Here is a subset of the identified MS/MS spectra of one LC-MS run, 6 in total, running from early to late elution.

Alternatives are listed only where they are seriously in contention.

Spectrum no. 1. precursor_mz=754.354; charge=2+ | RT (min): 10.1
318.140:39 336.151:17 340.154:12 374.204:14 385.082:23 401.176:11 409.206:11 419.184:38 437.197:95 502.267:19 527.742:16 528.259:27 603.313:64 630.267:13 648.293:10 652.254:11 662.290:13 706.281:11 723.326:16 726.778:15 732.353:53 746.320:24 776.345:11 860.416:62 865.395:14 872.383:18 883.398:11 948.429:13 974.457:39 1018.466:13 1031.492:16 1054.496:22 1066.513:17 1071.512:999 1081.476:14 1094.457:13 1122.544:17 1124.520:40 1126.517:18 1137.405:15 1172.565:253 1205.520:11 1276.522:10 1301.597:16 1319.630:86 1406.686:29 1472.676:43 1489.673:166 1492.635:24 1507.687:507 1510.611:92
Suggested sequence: TSFTPNQETQAQR - almost certain, 99%
Mods: none
Monoisotopic mass: 1506.7063 Da
Source protein: Myeloid cell nuclear differentiation antigen (MNDA, P41218)
Protein's organism: Homo sapiens
Stretches of unproven order: T1-S2, Q12-R13
What each peak is: b3-H2O 318.140; b3 336.151; int PNQ 340.154; y3 374.204; a4 409.206; b4-H2O 419.184; b4 437.197; y4 502.267; y9-NH3^2 527.742; y5 603.313; b6-H2O 630.267; b6 648.293; y6 732.353; b7 776.345; y7 860.416; y8 974.457; y9-NH3 1054.496; y9 1071.512; y10 1172.565; b11 1205.520; y11-H2O 1301.597; y11 1319.630; prec 1507.687

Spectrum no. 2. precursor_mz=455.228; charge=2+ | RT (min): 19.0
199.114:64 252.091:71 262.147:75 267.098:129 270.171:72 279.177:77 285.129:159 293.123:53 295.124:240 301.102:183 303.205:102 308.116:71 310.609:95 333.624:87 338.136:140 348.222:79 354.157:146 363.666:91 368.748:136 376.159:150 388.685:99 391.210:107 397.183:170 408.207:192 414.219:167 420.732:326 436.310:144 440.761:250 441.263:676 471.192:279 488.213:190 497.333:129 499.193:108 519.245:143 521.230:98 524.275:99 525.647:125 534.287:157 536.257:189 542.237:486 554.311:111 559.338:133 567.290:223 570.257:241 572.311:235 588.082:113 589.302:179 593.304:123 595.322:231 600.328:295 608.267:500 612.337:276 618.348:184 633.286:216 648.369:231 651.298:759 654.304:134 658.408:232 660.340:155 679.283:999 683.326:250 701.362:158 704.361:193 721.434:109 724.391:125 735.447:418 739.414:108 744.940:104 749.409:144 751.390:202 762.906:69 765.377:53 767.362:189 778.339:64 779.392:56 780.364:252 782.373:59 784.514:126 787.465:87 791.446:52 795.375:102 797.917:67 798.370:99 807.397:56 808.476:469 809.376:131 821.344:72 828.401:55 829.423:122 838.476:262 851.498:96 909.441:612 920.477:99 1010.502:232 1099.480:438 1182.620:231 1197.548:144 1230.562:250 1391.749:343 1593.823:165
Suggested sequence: AHEFGHVL - highly likely, 90%
Mods: none
Monoisotopic mass: 908.4505 Da
Source protein: Stromelysin-3 (MMP11, P24347)
Protein's organism: Homo sapiens
Stretches of unproven order: A1-H2, F4-G5
What each peak is: b3 338.136; b5 542.237; y5 572.311; a6 651.298; b6 679.283; y6-H2O 683.326; y6 701.362; b7 778.339; prec 909.441

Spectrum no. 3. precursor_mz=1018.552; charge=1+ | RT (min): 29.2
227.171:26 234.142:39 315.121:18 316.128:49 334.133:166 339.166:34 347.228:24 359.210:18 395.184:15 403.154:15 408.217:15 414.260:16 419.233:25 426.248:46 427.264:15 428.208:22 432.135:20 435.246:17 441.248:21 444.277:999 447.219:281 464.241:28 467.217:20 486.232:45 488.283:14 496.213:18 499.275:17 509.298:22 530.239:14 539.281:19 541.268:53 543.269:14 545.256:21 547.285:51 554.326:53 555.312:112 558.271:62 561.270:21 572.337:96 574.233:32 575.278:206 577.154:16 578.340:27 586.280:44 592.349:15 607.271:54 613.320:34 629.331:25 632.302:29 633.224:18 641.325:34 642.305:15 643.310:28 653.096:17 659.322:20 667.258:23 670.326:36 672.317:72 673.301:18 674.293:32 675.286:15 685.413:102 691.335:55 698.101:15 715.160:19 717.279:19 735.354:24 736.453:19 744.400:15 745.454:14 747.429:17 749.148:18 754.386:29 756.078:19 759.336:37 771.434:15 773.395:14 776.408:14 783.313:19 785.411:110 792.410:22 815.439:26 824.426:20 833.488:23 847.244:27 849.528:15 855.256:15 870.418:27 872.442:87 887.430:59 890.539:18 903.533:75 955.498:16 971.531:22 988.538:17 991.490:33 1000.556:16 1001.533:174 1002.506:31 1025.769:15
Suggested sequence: DAFLQPLSK - almost certain, 99%
Mods: none
Monoisotopic mass: 1017.5495 Da
Source protein: DNA mismatch repair protein Mlh1 (MLH1, P40692)
Protein's organism: Homo sapiens
Stretches of unproven order: A2-F3
What each peak is: y2 234.142; b3 334.133; y3 347.228; y4 444.277; b4 447.219; a5 547.285; y5-H2O 554.326; y5-NH3 555.312; y5 572.337; b5 575.278; b6 672.317; y6 685.413; b7 785.411; y7-NH3 815.439; b8 872.442; y8 903.533; prec-H2O 1000.556; prec-NH3 1001.533

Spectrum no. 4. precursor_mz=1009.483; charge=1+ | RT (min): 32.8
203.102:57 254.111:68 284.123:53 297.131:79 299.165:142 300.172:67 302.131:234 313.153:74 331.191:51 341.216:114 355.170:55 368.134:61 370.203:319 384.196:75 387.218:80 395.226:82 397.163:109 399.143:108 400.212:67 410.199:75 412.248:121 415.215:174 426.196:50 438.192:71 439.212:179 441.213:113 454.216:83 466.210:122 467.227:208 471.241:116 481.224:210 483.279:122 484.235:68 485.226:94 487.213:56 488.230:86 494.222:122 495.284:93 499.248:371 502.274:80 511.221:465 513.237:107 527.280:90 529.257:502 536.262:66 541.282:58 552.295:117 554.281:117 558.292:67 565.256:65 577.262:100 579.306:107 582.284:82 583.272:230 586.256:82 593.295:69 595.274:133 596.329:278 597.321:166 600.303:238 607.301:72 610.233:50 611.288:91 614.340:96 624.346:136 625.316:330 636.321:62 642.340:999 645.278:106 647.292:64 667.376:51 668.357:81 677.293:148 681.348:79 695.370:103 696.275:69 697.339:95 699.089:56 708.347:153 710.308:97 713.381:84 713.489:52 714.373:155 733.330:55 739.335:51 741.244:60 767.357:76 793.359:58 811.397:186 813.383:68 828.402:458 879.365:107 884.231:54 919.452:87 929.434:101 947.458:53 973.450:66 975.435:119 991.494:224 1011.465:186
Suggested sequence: TEALNIADY - almost certain, 99%
Mods: none
Monoisotopic mass: 1008.4764 Da
Source protein: Zinc finger CCCH domain-containing protein 7A (ZC3H7A, Q8IWR0)
Protein's organism: Homo sapiens
Stretches of unproven order: T1-A3
What each peak is: a2 203.102; int ALN 299.165; int ALN+i 300.172; b3 302.131; int LNI 341.216; a4 387.218; int ALNI 412.248; b4 415.215; y4 481.224; b5 529.257; y5-H2O 577.262; y5 595.274; a6 614.340; b6-NH3 625.316; b6 642.340; b7-H2O 695.370; y6 708.347; b7 713.381; b8 828.402

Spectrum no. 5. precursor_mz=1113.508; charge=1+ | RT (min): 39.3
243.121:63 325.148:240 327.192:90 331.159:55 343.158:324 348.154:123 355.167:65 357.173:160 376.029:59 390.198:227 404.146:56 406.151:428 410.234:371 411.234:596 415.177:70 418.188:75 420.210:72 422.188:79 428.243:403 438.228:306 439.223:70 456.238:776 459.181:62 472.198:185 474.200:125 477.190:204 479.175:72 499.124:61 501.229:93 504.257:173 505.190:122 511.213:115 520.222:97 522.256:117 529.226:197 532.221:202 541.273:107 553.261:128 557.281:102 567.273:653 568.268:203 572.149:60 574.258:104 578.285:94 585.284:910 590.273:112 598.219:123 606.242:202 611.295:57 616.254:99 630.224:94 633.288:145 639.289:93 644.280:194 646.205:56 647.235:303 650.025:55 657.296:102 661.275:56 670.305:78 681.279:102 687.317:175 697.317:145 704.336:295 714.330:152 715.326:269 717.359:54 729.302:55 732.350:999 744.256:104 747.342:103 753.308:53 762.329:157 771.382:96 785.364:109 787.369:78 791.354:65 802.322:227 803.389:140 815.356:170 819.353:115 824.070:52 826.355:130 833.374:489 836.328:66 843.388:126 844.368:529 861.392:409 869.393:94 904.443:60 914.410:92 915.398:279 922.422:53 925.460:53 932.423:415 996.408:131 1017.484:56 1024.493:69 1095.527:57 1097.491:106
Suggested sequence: EVNIEFEAY - almost certain, 99%
Mods: none
Monoisotopic mass: 1112.5026 Da
Source protein: BRCA2 and CDKN1A-interacting protein (BCCIP, Q9P287)
Protein's organism: Homo sapiens
Stretches of unproven order: E1-N3
What each peak is: b3 343.158; int FEA 348.154; int NIE 357.173; int IEF 390.198; int EFE 406.151; a4 428.243; b4-H2O 438.228; b4 456.238; int EFEA 477.190; y4-H2O 511.213; y4 529.226; a5 557.281; b5-H2O 567.273; b5-H2O+i 568.268; b5 585.284; b6-NH3 715.326; b6 732.350; b7-H2O 843.388; b7-NH3 844.368; b7 861.392; a8 904.443; b8-H2O 914.410; b8-NH3 915.398; b8 932.423

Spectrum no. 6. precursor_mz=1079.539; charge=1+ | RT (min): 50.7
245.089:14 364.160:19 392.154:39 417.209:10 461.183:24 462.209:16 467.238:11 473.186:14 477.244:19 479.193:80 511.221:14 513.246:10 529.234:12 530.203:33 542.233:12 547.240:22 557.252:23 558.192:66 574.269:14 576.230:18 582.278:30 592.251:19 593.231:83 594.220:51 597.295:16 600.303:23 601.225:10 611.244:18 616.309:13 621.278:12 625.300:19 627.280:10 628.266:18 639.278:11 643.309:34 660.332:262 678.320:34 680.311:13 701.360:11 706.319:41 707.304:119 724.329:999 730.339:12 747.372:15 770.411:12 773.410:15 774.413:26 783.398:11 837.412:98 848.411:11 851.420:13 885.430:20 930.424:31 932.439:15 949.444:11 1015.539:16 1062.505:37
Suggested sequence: EIIPM[Oxidation]FSNL - almost certain, 99%
Mods: oxidation on M5
Monoisotopic mass: 1078.5369 Da
Source protein: Serine/threonine-protein phosphatase 2A 65 kDa regulatory subunit A alpha isoform (PPP2R1A, P30153)
Protein's organism: Homo sapiens
Stretches of unproven order: E1-I2, S7-L9
What each peak is: int PM[Oxidation]FS 479.193; int PM[Oxidation]FSN 593.231; b5 600.303; y5 627.280; y6-CH4SO 660.332; y6-H2O 706.319; y6-NH3 707.304; y6 724.329; b6 747.372; b7-CH4SO 770.411; y7-CH4SO 773.410; y7 837.412; prec-CH4SO 1015.539; prec-NH3 1062.505

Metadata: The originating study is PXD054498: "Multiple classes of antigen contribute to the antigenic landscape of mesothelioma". Sample species: Homo sapiens. No protease step here; the peptides were measured undigested. For these measurements the instrument was Bruker Daltonics timsTOF series.